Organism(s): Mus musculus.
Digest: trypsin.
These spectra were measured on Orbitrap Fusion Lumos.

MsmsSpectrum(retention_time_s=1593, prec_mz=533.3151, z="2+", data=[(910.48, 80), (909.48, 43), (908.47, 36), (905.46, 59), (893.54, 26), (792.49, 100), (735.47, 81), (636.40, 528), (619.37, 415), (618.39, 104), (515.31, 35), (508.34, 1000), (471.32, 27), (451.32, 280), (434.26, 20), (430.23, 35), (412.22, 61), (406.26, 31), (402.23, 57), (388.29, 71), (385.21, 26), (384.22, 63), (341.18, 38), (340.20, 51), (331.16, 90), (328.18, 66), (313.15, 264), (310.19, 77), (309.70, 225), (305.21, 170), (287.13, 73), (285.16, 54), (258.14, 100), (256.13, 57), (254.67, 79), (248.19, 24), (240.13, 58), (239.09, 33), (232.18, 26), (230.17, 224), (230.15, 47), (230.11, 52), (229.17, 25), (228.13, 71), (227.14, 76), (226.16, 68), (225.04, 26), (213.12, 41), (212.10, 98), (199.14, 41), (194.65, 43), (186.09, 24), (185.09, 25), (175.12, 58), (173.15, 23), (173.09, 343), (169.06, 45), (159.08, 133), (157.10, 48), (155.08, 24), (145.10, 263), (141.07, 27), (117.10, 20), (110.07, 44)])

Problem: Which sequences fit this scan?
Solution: TATGVQGK[TMTpro] (0.99)

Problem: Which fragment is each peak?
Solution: 141.07 is TG-H2O internal, 145.10 is a2+, 155.08 is b2-H2O+, 157.10 is GV internal, 159.08 is TG internal, 173.09 is b2+, 186.09 is QG internal, 212.10 is ATG-H2O internal, 228.13 is VQ internal, 230.11 is ATG internal, 240.13 is TGV-H2O internal, 256.13 is b3-H2O+, 258.14 is TGV internal, 285.16 is GVQ internal, 305.21 is tag ion, 313.15 is b4-H2O+, 331.16 is b4+, 402.23 is a5+, 412.22 is b5-H2O+, 430.23 is b5+, 451.32 is y1+, 508.34 is y2+, 618.39 is y3-H2O+, 619.37 is y3-NH3+, 636.40 is y3+, 735.47 is y4+, 792.49 is y5+, 893.54 is y6+

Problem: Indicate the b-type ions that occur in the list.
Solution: b2, b4 and b5.

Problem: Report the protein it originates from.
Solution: Rab GTPase-activating protein 1 (Rabgap1, A2AWA9), residues 1054 to 1061.

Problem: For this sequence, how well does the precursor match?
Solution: The calculated m/z comes out at 533.3148, for an error of +0.5 ppm.

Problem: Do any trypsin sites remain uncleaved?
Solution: Zero missed sites.